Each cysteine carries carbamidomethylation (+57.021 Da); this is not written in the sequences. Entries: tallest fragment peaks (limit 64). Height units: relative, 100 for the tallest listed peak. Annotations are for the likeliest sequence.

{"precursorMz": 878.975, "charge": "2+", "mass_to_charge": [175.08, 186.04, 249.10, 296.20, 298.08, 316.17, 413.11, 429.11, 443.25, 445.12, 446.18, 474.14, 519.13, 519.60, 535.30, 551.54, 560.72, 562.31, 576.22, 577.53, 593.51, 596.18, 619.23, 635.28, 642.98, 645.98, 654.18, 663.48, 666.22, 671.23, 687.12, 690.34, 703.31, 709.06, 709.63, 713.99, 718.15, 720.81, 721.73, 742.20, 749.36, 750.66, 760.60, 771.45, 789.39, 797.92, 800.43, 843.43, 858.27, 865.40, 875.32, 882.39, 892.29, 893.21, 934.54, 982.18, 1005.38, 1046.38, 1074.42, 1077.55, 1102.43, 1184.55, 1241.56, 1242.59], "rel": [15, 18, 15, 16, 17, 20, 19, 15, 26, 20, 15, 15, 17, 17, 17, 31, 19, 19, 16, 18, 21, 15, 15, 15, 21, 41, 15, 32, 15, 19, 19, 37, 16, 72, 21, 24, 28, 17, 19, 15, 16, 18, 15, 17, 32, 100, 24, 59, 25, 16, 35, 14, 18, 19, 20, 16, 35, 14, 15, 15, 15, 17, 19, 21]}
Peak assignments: 562.31: y_5, 690.34: y_7, 789.39: y_8, 1184.55: y_13, 1241.56: y_14, 316.17: b_3, 429.11: b_4, 445.12: y_4-H2O, 771.45: y_8-H2O, 298.08: b_3-H2O, 175.08: a_2
Matches:
#1 DSLLSGPAGGIVGAVQTSK (prob. 0.90)
PTMs: none
Explained intensity: 16%
Taxon: Trichodesmium erythraeum
Precursor neutral mass: 1755.935 Da
Order not fixed by the main ion series: D1-L3, P7-I11, G13-A14, V15-K19

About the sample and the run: Material from Trichodesmium erythraeum IMS101 was analysed. Experimental condition: strain: IMS101. Protease: trypsin. The instrument used was Orbitrap Fusion. MS2 resolution: low (0.5 m/z tolerance).